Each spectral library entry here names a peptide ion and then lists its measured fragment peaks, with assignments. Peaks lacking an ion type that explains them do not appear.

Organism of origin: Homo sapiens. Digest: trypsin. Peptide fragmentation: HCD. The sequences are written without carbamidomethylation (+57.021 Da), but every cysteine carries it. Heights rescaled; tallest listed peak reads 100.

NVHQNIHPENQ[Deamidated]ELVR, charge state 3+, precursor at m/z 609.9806
(110.073 47.5) = immonium H
(175.120 13.2) = y1+
(185.166 8.6) = internal LV-CO
(186.125 49.9) = a2+
(199.109 7.7) = internal PE-CO
(213.161 7.5) = internal LV
(214.121 9.3) = b2+
(227.104 10.6) = internal PE
(266.126 9.7) = internal HQ
(333.170 12.3) = b3-H2O+
(351.179 11.7) = b3+
(387.274 9.9) = y3+
(422.218 10.3) = b7++
(493.256 86.1) = y8++
(516.315 10.7) = y4+
(538.942 100.0) = y13+++
(561.789 11.8) = y9++
(571.966 11.7) = y14+++
(593.290 10.2) = b5+
(604.305 20.5) = prec-NH3+++
(645.359 7.6) = y5+
(675.349 9.0) = y11++
(689.346 7.5) = b6-NH3+
(706.368 23.8) = b6+
(721.338 9.0) = b12++
(730.372 14.2) = y12-H2O++
(730.867 30.6) = y12-NH3++
(739.380 22.8) = y12++
(759.405 29.9) = y6+
(807.910 62.7) = y13++
(843.429 10.2) = b7+
(888.454 15.0) = y7+
(985.506 89.4) = y8+
(1122.561 10.4) = y9+
(1349.698 8.8) = y11+
Estimated probability: 90%
Other candidates: NVHQNIHPEN[Deamidated]QELVR (5%)

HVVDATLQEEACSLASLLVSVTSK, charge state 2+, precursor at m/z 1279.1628
(209.140 38.3) = a2+
(234.145 17.1) = y2+
(237.135 70.0) = b2+
(318.193 25.4) = b3-H2O+
(335.193 43.2) = y3+
(336.203 31.3) = b3+
(434.262 15.9) = y4+
(451.230 37.1) = b4+
(521.294 100.0) = y5+
(522.265 33.2) = b5+
(605.304 19.5) = b6-H2O+
(620.362 35.1) = y6+
(623.315 28.9) = b6+
(708.405 5.8) = a7+
(733.447 47.2) = y7+
(736.401 44.6) = b7+
(768.365 13.0) = b14-H2O++
(812.889 18.8) = b15++
(846.533 15.0) = y8+
(847.399 11.6) = b16-H2O++
(864.460 48.9) = b8+
(903.937 13.6) = b17-H2O++
(904.444 19.3) = b17-H2O++ 13C
(933.562 38.8) = y9+
(993.502 41.2) = b9+
(1004.604 33.7) = y10+
(1122.542 36.6) = b10+
(1193.581 28.1) = b11+
(1204.713 20.4) = y12+
(1270.158 23.3) = prec-H2O++
(1270.662 60.3) = prec-NH3++
(1353.611 14.8) = b12+
(1364.746 31.6) = y13+
(1435.784 30.7) = y14+
(1440.643 10.3) = b13+
(1535.708 10.9) = b14-H2O+
(1553.738 17.1) = b14+
(1564.825 32.8) = y15+
(1624.753 22.5) = b15+
(1693.879 35.8) = y16+
(1711.786 9.3) = b16+
(1821.932 40.2) = y17+
(1824.883 15.4) = b17+
(1935.016 28.7) = y18+
(1937.973 13.3) = b18+
(1938.978 20.2) = b18+ 13C
(2036.074 20.2) = y19+
(2037.049 55.1) = b19+
(2107.098 23.8) = y20+
(2222.134 20.3) = y21+
(2321.194 27.8) = y22+
Estimated probability: 99%

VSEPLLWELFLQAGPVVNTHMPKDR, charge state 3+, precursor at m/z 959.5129
(211.144 26.6) = internal PL
(298.140 15.9) = b3-H2O+
(314.135 6.1) = internal SEP
(324.228 25.0) = internal PLL
(429.213 8.0) = internal LWE
(498.295 5.9) = a5+
(508.278 6.3) = b5-H2O+
(510.306 7.4) = internal PLLW
(515.294 51.3) = y4+
(526.289 10.5) = b5+
(621.364 12.6) = b6-H2O+
(639.354 14.7) = internal PLLWE
(646.334 15.7) = y5+
(647.340 16.5) = y11++
(675.851 27.1) = y12++
(711.370 27.7) = y13++
(752.436 12.7) = internal PLLWEL
(766.394 6.2) = y14-H2O++
(766.889 19.2) = y14-NH3++
(775.400 18.2) = y14++
(783.394 9.0) = y6+
(825.452 8.4) = b7+
(831.943 36.3) = y15++
(854.464 28.9) = y22+++
(884.442 7.9) = y7+
(905.477 46.9) = y16++
(954.499 8.3) = b8+
(962.019 39.7) = y17++
(998.486 21.1) = y8+
(1017.537 6.4) = y18-H2O++
(1018.033 10.5) = y18-NH3++
(1026.540 55.3) = y18++
(1097.556 13.4) = y9+
(1111.071 8.2) = y19-NH3++
(1119.579 100.0) = y19++
(1176.123 36.6) = y20++
(1232.666 9.5) = y21++
(1281.191 43.7) = y22++
(1293.676 22.4) = y11+
(1345.710 5.3) = y23++
(1350.697 37.1) = y12+
(1389.228 7.7) = y24++
(1421.734 24.9) = y13+
(1549.793 15.0) = y14+
(1662.878 6.7) = y15+
Estimated probability: 99%